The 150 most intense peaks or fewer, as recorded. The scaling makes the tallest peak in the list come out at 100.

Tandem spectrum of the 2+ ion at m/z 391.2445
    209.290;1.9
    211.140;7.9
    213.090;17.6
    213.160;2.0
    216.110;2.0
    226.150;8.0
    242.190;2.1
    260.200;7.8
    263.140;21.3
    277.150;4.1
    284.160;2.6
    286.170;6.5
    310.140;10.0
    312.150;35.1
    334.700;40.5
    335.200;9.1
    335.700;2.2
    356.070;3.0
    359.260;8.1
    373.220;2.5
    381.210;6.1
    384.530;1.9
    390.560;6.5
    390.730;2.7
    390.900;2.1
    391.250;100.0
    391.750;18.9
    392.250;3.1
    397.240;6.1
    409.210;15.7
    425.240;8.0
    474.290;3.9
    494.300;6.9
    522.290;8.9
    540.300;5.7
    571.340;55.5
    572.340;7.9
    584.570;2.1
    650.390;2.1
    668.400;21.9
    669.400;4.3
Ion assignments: y5 at 571.340, y6++ at 334.700, y6 at 668.400, internal-PPD at 310.140, y6++ isotope at 335.200, b5 at 522.290, y3 at 359.260, internal-PDVL at 425.240, b2 at 211.140, y5 isotope at 572.340, y2 at 260.200, y5++ at 286.170, y6 isotope at 669.400, y4 at 474.290, y6++ 2nd isotope at 335.700, y6-H2O at 650.390, internal-VL at 213.160
Ranking:
1) IPPDVLK [confident]
Calculated mass: 780.4745 Da | Error: -0.1 ppm | Protein's organism: Rattus norvegicus | Specificity: one end was not made by the enzyme | Residues whose order the peaks leave open: L6-K7

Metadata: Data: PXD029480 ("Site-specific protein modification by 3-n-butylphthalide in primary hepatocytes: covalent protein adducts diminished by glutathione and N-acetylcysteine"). Derived from Rattus norvegicus. Proteolytic enzyme: trypsin. Mass spectrometer: Q Exactive HF-X.